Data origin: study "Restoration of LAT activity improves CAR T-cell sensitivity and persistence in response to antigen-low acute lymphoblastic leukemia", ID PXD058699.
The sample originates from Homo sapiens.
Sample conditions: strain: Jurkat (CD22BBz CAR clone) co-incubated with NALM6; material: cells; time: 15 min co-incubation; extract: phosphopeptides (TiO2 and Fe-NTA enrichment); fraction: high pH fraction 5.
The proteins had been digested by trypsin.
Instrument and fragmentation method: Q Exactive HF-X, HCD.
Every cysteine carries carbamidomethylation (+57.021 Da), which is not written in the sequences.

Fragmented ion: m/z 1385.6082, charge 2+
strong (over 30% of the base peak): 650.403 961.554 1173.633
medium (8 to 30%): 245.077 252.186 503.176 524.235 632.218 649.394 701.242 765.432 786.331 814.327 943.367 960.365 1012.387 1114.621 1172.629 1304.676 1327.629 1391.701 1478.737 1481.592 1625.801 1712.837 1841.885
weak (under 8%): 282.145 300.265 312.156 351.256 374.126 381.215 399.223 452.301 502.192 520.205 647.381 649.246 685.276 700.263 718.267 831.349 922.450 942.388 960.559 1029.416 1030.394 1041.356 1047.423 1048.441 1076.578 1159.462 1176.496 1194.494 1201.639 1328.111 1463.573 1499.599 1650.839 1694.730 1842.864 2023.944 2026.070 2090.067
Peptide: QFDEES(+79.97)LESFSSMPDPVDPTTVTK(+4.03)
Conf.: 99%
Other contenders: none found
Chemical formula: C116H173[2H]4N26O48PS
Explained intensity: 67%
Source protein: Pericentriolar material 1 protein (PCM1, Q15154)
Species: Homo sapiens
Neutral mass: 2769.202 Da
Order not fixed by the main ion series: Q1-E4, S6-L7, P16-V17, P19-T20, T23-K24
Marked peaks:
252.186	y2
351.256	y3
452.301	y4
650.403	y6
765.432	y7
961.554	y9
1076.578	y10
1173.633	y11
1304.676	y12
1391.701	y13
1478.737	y14
1625.801	y15
1712.837	y16
1841.885	y17
520.205	b4
649.246	b5
502.192	b4-18
503.176	b4-17
632.218	b5-17
718.267	b6-98
831.349	b7-98
1041.356	b8-17
1047.423	b9-98
1194.494	b10-98
1499.599	b13-98
245.077	internal DE
312.156	internal DPV
399.223	internal PTTV
524.235	internal PDPVD